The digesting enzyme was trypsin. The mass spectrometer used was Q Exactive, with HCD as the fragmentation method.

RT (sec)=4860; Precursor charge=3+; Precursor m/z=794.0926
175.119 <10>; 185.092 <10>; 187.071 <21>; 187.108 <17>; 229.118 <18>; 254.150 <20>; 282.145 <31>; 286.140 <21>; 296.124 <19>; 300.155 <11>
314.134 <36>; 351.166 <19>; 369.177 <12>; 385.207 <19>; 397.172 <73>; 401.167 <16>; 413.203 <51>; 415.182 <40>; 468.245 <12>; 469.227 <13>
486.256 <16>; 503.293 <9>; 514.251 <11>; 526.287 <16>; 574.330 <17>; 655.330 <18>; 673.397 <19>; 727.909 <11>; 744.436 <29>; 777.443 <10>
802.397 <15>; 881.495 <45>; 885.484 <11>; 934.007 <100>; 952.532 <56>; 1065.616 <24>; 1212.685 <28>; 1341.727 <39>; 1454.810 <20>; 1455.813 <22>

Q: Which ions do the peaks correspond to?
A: 175.119 = y1; 185.092 = int. PS; 187.071 = b2; 229.118 = int. LD; 282.145 = b3-H2O; 286.140 = int. GLD; 296.124 = int. PSE-H2O; 300.155 = b3; 314.134 = int. PSE; 385.207 = int. GLDV; 397.172 = b4-H2O; 413.203 = int. VPSE; 415.182 = b4; 486.256 = a5; 503.293 = y4; 514.251 = b5; 526.287 = int. PSEVI; 574.330 = y5; 655.330 = int. PSEVIE; 673.397 = y6; 727.909 = y13²⁺; 744.436 = y7; 777.443 = y14²⁺; 881.495 = y8; 885.484 = y16²⁺; 934.007 = y17²⁺; 952.532 = y9; 1065.616 = y10; 1212.685 = y11; 1341.727 = y12; 1454.810 = y13; 1455.813 = y13 13C

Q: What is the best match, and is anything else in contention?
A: EGLDVPSEVIEFIAHAVATNIR
Match confidence: near certain, 99%

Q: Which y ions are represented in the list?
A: y1, y4, y5, y6, y7, y8, y9, y10, y11, y12, y13, y14, y16 and y17.

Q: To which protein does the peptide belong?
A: Chromosomal replication initiator protein DnaA (dnaA, B5Y6N7, Coprothermobacter proteolyticus), residues 388 to 409.